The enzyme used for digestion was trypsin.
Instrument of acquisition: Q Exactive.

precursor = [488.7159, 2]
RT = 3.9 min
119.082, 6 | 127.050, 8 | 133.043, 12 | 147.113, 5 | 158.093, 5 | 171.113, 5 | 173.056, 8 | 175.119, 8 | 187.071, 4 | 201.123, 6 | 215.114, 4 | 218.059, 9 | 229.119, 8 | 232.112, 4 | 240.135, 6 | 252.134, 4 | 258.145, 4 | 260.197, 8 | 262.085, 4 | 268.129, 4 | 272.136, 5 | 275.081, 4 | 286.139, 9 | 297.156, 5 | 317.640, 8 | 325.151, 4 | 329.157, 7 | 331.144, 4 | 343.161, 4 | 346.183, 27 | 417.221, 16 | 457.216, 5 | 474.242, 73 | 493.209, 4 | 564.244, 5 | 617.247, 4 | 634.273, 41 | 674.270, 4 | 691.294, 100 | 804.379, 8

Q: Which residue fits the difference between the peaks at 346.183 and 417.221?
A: The gap equals 71.038 and corresponds to alanine (A), which has a residue mass of 71.037.

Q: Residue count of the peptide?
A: 11 residues in total.

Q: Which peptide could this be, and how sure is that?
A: GDLGC[+57.0215]GAGGGR
Conf.: secure

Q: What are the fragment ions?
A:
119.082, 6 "?" | 127.050, 8 "?" | 133.043, 12 "imm. C(cam)" | 147.113, 5 "?" | 158.093, 5 "y_1-NH3+" | 171.113, 5 "internal LG" | 173.056, 8 "b_2+" | 175.119, 8 "y_1+" | 187.071, 4 "?" | 201.123, 6 "internal DL-CO" | 215.114, 4 "y_2-NH3+" | 218.059, 9 "internal GC[+57.0215]" | 229.119, 8 "internal DL" | 232.112, 4 "?" | 240.135, 6 "?" | 252.134, 4 "?" | 258.145, 4 "a_3+" | 260.197, 8 "?" | 262.085, 4 "?" | 268.129, 4 "b_3-H2O+" | 272.136, 5 "y_3-NH3+" | 275.081, 4 "internal GC[+57.0215]G" | 286.139, 9 "b_3+" | 297.156, 5 "?" | 317.640, 8 "y_7++" | 325.151, 4 "b_4-H2O+" | 329.157, 7 "y_4-NH3+" | 331.144, 4 "internal LGC[+57.0215]" | 343.161, 4 "b_4+" | 346.183, 27 "y_4+" | 417.221, 16 "y_5+" | 457.216, 5 "y_6-NH3+" | 474.242, 73 "y_6+" | 493.209, 4 "?" | 564.244, 5 "?" | 617.247, 4 "y_7-NH3+" | 634.273, 41 "y_7+" | 674.270, 4 "y_8-NH3+" | 691.294, 100 "y_8+" | 804.379, 8 "y_9+"

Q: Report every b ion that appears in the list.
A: b2, b3 and b4.

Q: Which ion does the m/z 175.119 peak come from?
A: m/z 175.119 is due to y_1+, that is, the last residue (R), charge 1+.

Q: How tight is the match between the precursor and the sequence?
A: The m/z should be 488.7169 in theory, so the error is -2.0 ppm.

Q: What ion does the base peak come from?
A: It is y_8+ at m/z 691.294: the last 8 residues (GCGAGGGR), charge 1+.